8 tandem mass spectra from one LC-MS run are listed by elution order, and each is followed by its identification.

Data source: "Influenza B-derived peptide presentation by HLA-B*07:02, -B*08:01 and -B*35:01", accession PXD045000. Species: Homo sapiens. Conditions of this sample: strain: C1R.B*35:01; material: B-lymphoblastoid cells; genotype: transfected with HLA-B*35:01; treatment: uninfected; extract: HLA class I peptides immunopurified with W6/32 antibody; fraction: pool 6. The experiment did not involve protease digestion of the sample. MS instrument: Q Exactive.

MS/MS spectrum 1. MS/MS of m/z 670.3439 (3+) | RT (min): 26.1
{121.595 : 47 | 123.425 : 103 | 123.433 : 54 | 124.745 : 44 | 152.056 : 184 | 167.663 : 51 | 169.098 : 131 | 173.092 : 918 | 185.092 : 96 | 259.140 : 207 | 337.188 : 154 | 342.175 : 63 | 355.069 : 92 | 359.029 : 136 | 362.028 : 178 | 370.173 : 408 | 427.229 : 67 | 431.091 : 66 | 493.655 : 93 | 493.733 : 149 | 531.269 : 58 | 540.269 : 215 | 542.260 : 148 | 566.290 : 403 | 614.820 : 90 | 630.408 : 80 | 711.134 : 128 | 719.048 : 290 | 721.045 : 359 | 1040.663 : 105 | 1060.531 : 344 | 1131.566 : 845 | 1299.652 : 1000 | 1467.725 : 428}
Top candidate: HPPAHPPPSAAAPAPAPSGQPG
Confidence: 90%
Mass error: +9.1 ppm
Fragment matches: 173.092 is y2; 542.260 is y6; 540.269 is b5; 1060.531 is b11; 1131.566 is b12; 566.290 is b12^2+; 614.820 is b13^2+; 1299.652 is b14; 1467.725 is b16; 169.098 is int. PA; 185.092 is int. PS; 337.188 is int. APAP; 370.173 is int. PSGQ

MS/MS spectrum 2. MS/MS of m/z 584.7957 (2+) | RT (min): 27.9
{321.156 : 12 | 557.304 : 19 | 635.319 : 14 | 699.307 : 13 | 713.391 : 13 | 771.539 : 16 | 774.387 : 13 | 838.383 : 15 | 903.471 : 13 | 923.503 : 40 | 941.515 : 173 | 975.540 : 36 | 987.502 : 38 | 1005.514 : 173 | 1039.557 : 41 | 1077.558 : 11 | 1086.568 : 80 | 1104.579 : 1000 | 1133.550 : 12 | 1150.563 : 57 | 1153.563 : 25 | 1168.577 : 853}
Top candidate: EAIRDM[+15.9949]VRY
Confidence: 90%
Mass error: +5.3 ppm
Fragment matches: 699.307 is y5; 987.502 is b8; 321.156 is y2-NH3; 635.319 is y5-CH4SO; 838.383 is y6-NH3; 975.540 is y8-CH4SO; 923.503 is b8-CH4SO; 1168.577 is parent

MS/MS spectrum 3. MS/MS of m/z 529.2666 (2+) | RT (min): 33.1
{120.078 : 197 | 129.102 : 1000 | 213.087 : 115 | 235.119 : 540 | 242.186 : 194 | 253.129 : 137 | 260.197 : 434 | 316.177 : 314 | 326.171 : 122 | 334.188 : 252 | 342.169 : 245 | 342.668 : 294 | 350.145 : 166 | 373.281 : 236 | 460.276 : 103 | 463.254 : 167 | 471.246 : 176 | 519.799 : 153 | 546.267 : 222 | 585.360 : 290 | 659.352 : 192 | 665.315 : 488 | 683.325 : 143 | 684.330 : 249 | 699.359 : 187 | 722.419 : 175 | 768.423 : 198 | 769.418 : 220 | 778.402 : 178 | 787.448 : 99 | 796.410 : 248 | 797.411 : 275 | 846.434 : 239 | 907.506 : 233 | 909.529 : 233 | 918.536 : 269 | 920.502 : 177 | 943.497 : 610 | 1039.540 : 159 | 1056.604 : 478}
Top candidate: NPFGNFKPH
Confidence: 90%
Mass error: +4.3 ppm
Fragment matches: 253.129 is y2; 699.359 is y6; 846.434 is y7; 943.497 is y8; 120.078 is F immonium
Likely co-fragmented peptide: HPVHPDIKL (2+), giving 235.119 is b2; 260.197 is y2; 334.188 is b3; 373.281 is y3; 471.246 is b4; 585.360 is y5; 683.325 is b6; 722.419 is y6; 796.410 is b7; 918.536 is y8

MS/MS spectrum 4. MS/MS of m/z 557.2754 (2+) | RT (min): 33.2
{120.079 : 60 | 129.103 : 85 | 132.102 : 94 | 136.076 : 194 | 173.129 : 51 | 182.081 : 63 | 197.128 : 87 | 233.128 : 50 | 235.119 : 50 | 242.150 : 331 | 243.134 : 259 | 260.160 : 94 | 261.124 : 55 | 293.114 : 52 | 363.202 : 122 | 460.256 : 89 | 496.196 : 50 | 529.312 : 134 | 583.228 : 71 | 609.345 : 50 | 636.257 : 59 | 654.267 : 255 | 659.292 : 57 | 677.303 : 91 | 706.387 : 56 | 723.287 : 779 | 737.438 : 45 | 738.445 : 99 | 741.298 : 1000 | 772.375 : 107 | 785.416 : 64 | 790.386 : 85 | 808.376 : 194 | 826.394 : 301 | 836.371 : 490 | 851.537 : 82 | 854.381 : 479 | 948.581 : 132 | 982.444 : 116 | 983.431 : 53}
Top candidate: M[+15.9949]PNHSASIQL
Confidence: 99%
Mass error: +7.0 ppm
Fragment matches: 132.102 is y1; 260.160 is y2; 496.196 is b4; 583.228 is b5; 654.267 is b6; 741.298 is b7; 854.381 is b8; 982.444 is b9; 242.150 is y2-H2O; 243.134 is y2-NH3; 636.257 is b6-H2O; 677.303 is b7-CH4SO; 723.287 is b7-H2O; 790.386 is b8-CH4SO; 836.371 is b8-H2O

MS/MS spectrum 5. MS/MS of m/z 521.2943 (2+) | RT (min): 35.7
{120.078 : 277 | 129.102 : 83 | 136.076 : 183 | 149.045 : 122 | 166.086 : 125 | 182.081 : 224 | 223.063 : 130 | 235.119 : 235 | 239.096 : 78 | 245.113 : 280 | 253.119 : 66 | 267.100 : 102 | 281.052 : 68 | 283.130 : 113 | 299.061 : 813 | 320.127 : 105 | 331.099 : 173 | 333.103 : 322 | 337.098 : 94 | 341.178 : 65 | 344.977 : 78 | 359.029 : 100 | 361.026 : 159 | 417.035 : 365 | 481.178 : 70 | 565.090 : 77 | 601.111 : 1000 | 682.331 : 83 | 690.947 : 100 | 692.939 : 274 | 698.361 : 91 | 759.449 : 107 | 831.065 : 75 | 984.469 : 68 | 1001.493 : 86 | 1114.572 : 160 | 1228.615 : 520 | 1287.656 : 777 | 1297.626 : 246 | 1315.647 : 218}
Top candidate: KPHLPSVTY
Confidence: 90%
Mass error: +8.2 ppm
Fragment matches: 182.081 is y1; 283.130 is y2; 759.449 is b7; 136.076 is Y immonium

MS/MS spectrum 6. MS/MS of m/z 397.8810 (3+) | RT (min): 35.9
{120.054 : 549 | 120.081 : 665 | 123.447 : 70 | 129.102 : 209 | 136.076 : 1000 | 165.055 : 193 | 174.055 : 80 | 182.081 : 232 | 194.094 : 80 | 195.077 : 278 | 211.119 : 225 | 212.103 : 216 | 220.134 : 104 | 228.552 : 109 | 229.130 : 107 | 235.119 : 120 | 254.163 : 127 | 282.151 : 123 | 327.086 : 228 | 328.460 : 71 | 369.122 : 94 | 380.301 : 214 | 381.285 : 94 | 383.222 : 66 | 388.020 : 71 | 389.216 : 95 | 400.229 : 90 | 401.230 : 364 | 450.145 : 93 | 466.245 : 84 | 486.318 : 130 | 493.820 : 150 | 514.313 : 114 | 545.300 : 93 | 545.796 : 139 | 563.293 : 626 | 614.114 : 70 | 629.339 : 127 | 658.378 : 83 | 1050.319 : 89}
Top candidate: RPFIDPQRY
Confidence: 99%
Mass error: +1.3 ppm
Fragment matches: 182.081 is y1; 466.245 is y3; 563.293 is y4; 282.151 is y4^2+; 254.163 is b2; 401.230 is b3; 514.313 is b4; 629.339 is b5; 383.222 is b3-H2O; 486.318 is a4; 120.081 is F immonium; 136.076 is Y immonium

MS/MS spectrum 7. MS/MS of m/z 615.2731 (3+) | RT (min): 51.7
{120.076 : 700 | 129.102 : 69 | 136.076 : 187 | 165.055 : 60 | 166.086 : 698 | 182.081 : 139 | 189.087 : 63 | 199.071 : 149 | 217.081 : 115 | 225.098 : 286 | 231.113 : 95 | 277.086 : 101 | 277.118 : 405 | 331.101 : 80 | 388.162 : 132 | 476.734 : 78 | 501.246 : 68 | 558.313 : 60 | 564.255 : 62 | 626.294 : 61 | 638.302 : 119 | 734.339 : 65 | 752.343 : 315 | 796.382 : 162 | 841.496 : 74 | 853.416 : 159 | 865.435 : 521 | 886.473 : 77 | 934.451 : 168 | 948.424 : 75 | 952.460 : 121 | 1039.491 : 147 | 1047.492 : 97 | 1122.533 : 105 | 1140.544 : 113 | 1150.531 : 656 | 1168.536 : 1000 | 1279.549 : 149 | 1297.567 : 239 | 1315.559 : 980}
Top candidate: SHYIHNLSSEM[+15.9949]FSEF
Confidence: 99%
Mass error: +5.0 ppm
Fragment matches: 166.086 is y1; 225.098 is b2; 388.162 is b3; 501.246 is b4; 638.302 is b5; 752.343 is b6; 865.435 is b7; 952.460 is b8; 476.734 is b8^2+; 1039.491 is b9; 1168.536 is b10; 1315.559 is b11; 277.118 is y2-H2O; 1279.549 is y11-CH4SO; 734.339 is b6-H2O; 934.451 is b8-H2O; 1150.531 is b10-H2O; 1297.567 is b11-H2O; 1140.544 is a10; 189.087 is int. SE-CO; 199.071 is int. SE-H2O; 217.081 is int. SE; 277.086 is int. EM[+15.9949]; 136.076 is Y immonium

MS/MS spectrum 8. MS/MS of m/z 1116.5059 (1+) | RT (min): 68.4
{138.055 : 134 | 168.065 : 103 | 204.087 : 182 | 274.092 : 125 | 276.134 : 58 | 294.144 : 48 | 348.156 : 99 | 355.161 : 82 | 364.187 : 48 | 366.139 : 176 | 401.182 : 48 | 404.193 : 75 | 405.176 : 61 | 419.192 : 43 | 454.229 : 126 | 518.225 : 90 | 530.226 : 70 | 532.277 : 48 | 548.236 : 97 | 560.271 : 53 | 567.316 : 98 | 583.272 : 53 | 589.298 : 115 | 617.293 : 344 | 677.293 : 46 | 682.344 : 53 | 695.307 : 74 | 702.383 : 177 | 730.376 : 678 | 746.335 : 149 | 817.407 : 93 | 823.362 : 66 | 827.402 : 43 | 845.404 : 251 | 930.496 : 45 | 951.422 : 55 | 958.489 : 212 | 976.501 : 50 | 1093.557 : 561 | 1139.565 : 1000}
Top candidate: EAFAEFQQF
Confidence: 90%
Mass error: +5.6 ppm
Fragment matches: 294.144 is y2; 348.156 is b3; 419.192 is b4; 548.236 is b5; 695.307 is b6; 823.362 is b7; 951.422 is b8; 276.134 is y2-H2O; 404.193 is y3-H2O; 401.182 is b4-H2O; 530.226 is b5-H2O; 677.293 is b6-H2O